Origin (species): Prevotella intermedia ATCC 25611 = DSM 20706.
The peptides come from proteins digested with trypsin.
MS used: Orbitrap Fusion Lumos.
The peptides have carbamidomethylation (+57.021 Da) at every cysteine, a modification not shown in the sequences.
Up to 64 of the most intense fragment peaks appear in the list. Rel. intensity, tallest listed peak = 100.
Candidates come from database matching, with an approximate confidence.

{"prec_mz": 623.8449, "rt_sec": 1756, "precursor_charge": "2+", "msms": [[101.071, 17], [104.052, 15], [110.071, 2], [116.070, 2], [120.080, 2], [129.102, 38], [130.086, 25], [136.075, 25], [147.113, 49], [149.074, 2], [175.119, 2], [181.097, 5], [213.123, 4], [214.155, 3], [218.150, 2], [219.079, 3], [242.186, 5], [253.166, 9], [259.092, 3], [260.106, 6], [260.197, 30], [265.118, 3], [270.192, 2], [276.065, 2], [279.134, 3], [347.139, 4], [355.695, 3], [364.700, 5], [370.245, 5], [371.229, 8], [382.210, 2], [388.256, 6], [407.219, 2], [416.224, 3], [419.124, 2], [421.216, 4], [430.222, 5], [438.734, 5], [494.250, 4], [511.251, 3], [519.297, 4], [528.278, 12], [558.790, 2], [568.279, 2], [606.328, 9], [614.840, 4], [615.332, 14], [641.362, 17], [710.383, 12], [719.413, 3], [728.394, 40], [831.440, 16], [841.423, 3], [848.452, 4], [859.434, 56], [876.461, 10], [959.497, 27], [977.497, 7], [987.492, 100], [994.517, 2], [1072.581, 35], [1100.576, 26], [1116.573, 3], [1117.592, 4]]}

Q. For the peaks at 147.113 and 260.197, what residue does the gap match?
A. The interval measures 113.084 and matches leucine or isoleucine (L/I), residue mass 113.084.

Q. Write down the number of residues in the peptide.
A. The peptide has 10 residues.

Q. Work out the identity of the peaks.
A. y1 +K at 147.113 | y2 +I at 260.197 | y3 +Q at 388.256 | y4 +M at 519.297 | y5 +S at 606.328 | y6 +I at 719.413 | y7 +E at 848.452 | y8 +E at 977.497 | b2 +LR at 270.192 | b4 +EE at 528.278 | b5 +I at 641.362 | b6 +S at 728.394 | b6++ at 364.700 | b7 +M at 859.434 | b7++ at 430.222 | b8 +Q at 987.492 | b8++ at 494.250 | b9 +I at 1100.576 | y1-H2O at 129.102 | y1-NH3 at 130.086 | y2-H2O at 242.186 | y3-H2O at 370.245 | y3-NH3 at 371.229 | y9-NH3 at 1116.573 | y9-NH3++ at 558.790 | b2-NH3 at 253.166 | b3-NH3 at 382.210 | b4-NH3 at 511.251 | b6-H2O at 710.383 | b6-H2O++ at 355.695 | b7-H2O at 841.423 | b7-H2O++ at 421.216 | a7 at 831.440 | a8 at 959.497 | a9 at 1072.581 | precursor-H2O++ at 614.840 | precursor-NH3++ at 615.332 | internal SM at 219.079 | internal EE at 259.092 | internal MQ at 260.106 | internal SMQ at 347.139 | Imm-Q at 101.071 | Imm-M at 104.052

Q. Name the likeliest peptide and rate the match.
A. LREEISMQIK
Certainty: 99%

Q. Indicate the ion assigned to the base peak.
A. The ion observed at m/z 987.492 is b8. It represents the first 8 residues (LREEISMQ), charge 1+.

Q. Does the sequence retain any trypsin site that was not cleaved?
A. Uncut after R2; total 1.

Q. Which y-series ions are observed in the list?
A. y1, y2, y3, y4, y5, y6, y7 and y8.